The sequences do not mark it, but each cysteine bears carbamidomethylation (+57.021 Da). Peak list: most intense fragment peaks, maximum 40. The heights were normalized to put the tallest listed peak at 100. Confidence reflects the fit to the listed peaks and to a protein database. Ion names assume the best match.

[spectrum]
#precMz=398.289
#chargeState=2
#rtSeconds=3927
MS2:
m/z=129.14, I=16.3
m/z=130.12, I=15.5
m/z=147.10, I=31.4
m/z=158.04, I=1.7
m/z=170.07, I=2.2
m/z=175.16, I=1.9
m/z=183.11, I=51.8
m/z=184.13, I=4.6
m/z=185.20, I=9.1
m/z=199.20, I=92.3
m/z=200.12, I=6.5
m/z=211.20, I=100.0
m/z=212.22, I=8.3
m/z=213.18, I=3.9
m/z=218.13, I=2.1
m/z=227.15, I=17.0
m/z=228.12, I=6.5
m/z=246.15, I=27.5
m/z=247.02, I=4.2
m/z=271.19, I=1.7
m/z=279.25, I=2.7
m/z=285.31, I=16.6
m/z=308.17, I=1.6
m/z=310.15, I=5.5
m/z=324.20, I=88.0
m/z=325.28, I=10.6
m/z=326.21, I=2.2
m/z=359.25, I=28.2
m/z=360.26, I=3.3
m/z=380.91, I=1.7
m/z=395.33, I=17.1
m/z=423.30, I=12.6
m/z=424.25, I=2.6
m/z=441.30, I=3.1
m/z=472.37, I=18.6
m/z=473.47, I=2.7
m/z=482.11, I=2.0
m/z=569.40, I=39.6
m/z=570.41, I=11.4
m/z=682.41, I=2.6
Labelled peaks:
| m/z | ion |
|---|---|
| 147.10 | y1 |
| 246.15 | y2 |
| 359.25 | y3 |
| 472.37 | y4 |
| 569.40 | y5 |
| 285.31 | y5++ |
| 682.41 | y6 |
| 227.15 | b2 |
| 324.20 | b3 |
| 129.14 | y1-H2O |
| 199.20 | a2 |
| 360.26 | y3 M+1 |
| 473.47 | y4 M+1 |
| 570.41 | y5 M+1 |
Proposed peptide: LLPLLVK, 99%
PTMs: none | Bonds covered: 6 of 6 | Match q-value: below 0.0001 | Order not fixed by the main ion series: none

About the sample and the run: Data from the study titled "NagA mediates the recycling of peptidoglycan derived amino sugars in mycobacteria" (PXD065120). Organism of origin: Mycolicibacterium smegmatis. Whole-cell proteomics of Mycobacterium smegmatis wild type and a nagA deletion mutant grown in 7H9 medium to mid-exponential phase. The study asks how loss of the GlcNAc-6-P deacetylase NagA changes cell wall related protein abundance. The sample: material: whole cells; medium: Middlebrook 7H9; time: mid-exponential phase (OD600 0.8); genotype: wild type. Digestion was done with trypsin. Instrument | Orbitrap Fusion. Low-resolution MS/MS; allow 0.5 m/z on fragment masses.